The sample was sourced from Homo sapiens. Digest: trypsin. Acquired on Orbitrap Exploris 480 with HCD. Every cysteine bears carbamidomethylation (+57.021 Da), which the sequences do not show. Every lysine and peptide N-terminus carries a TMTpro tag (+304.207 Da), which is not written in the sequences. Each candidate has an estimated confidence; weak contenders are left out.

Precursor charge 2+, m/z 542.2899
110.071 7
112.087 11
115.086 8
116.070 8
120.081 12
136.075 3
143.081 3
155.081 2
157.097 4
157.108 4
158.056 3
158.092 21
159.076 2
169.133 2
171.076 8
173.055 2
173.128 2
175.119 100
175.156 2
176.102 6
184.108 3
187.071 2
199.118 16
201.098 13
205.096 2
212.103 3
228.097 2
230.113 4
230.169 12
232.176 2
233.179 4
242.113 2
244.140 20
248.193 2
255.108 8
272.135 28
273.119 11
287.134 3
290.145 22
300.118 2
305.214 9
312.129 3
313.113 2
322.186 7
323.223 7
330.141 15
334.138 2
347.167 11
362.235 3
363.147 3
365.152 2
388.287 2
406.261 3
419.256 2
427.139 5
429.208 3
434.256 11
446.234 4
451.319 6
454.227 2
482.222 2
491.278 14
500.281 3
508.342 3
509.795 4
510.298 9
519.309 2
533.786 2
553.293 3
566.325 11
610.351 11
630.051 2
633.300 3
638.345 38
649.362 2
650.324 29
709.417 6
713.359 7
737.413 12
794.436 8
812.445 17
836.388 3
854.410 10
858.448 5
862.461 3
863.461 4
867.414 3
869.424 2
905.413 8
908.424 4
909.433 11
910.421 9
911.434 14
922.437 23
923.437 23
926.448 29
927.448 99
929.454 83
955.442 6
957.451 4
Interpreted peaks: y(1) 175.119 | y(2) 290.145 | y(3) 347.167 | y(4) 446.234 | y(6) 650.324 | b(1) 434.256 | b(2) 491.278 | b(3) 638.345 | b(4) 737.413 | b(5) 794.436 | y(1)-H2O 157.108 | y(1)-NH3 158.092 | y(2)-H2O 272.135 | y(2)-NH3 273.119 | y(3)-NH3 330.141 | y(4)-NH3 429.208 | y(6)-NH3 633.300 | a(1) 406.261 | a(3) 610.351 | a(4) 709.417 | immonium R-NH3 112.087 | immonium F 120.081 | cleaved tag 305.214
Assignment: EGFVGN[+0.9840]R (almost certain)
Modifications: deamidation on N6
Chemical formula: C41[13C]7H75N11[15N]2O15
Mass error: -2.6 ppm
Matched intensity: 38%
Backbone bonds with an ion: 6 of 6
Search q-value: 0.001
Species: Homo sapiens
Measured neutral mass: 1082.565 Da